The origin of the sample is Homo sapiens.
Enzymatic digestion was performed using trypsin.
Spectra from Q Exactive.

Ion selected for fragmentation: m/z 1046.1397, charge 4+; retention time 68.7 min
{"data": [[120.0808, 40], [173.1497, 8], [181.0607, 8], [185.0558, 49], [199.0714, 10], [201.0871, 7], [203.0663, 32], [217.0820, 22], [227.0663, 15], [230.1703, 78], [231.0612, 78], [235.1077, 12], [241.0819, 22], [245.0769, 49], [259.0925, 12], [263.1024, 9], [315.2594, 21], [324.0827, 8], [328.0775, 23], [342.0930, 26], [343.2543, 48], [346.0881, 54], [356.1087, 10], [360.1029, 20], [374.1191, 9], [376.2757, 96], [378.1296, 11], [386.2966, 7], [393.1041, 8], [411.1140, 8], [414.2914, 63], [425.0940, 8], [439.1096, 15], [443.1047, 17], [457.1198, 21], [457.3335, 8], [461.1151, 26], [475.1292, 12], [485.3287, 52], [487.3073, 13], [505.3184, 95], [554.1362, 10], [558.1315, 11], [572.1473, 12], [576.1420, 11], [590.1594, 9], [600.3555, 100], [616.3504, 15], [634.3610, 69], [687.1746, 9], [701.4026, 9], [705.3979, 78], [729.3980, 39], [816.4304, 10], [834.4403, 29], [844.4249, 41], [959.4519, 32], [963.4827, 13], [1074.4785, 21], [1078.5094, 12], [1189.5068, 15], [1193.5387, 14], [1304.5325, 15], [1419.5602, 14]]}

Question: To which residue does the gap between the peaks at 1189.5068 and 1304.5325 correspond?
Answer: Gap 115.0257: aspartate (D), residue mass 115.0269.

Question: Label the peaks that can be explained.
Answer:
376.2757  y1+ +K[TMT6plex]
505.3184  y2+ +E
634.3610  y3+ +E
705.3979  y4+ +A
834.4403  y5+ +E
963.4827  y6+ +E
1078.5094  y7+ +D
1193.5387  y8+ +D
343.2543  b1+ +[TMT6plex]-L
414.2914  b2+ +A
485.3287  b3+ +A
600.3555  b4+ +D
729.3980  b5+ +E
844.4249  b6+ +D
959.4519  b7+ +D
1074.4785  b8+ +D
1189.5068  b9+ +D
1304.5325  b10+ +D
1419.5602  b11+ +D
487.3073  y2-H2O+
616.3504  y3-H2O+
816.4304  y5-H2O+
315.2594  a1+
386.2966  a2+
457.3335  a3+
701.4026  a5+
201.0871  EA internal
203.0663  DD-CO internal
217.0820  DE-CO internal
227.0663  DE-H2O internal
231.0612  DD internal
235.1077  DF-CO internal
241.0819  EE-H2O internal
245.0769  DE internal
259.0925  EE internal
263.1024  DF internal
342.0930  DED-H2O internal
346.0881  DDD internal
356.1087  DEE-H2O internal
360.1029  DED internal
374.1191  DEE internal
378.1296  DDF internal
461.1151  DDDD internal
475.1292  DEDD internal
120.0808  immonium F
230.1703  whole tag

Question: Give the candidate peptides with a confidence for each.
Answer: [TMT6plex]-LAADEDDDDDDEEDDDEDDDDDDFDDEEAEEK[TMT6plex] [99%]